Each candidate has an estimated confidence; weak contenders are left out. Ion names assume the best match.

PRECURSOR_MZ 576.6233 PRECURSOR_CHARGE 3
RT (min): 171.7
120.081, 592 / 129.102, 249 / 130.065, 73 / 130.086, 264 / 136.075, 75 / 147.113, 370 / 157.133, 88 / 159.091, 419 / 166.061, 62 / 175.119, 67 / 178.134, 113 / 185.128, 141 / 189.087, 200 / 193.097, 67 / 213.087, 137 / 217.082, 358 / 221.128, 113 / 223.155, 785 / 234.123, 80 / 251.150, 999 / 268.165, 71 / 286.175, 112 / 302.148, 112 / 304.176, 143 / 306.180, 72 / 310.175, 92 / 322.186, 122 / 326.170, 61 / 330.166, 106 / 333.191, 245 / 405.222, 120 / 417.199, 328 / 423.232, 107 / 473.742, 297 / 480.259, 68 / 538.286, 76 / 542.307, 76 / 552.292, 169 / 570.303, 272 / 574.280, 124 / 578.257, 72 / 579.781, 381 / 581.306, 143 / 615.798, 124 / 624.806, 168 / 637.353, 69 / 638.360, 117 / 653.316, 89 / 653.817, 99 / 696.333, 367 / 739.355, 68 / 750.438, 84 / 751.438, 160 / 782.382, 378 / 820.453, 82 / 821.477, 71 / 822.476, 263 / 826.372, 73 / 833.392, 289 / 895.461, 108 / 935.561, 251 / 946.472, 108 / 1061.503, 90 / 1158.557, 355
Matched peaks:
147.113	y1
333.191	y2
480.259	y3
581.306	y4
696.333	y5
833.392	y6
417.199	y6²⁺
946.472	y7
473.742	y7²⁺
1061.503	y8
1158.557	y9
579.781	y9²⁺
653.316	y10²⁺
739.355	y12²⁺
251.150	b2
322.186	b3
423.232	b4
570.303	b5
782.382	b7
895.461	b8
574.280	b10²⁺
624.806	b11²⁺
129.102	y1-H2O
130.086	y1-NH3
304.176	b3-H2O
405.222	b4-H2O
552.292	b5-H2O
615.798	b11-H2O²⁺
223.155	a2
542.307	a5
157.133	LA-CO internal
185.128	LA internal
189.087	DT-CO internal
213.087	PD internal
217.082	DT internal
268.165	LAT-H2O internal
286.175	LAT internal
326.170	PDL internal
578.257	PDLHD internal
120.081	imm(F)
159.091	imm(W)
653.817	y10²⁺ isotope
First choice: HLATFPDLHDTFWK - 99%
Mods: none | Calculated mass: 1726.8467 Da | Explained intensity: 81% | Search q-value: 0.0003 | Cleavage: one end was not made by the enzyme

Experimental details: Experimental condition: organism: Synechococcus; treatment: cyanophage infection. Protease used: trypsin. Recorded with HCD fragmentation (instrument: Q Exactive).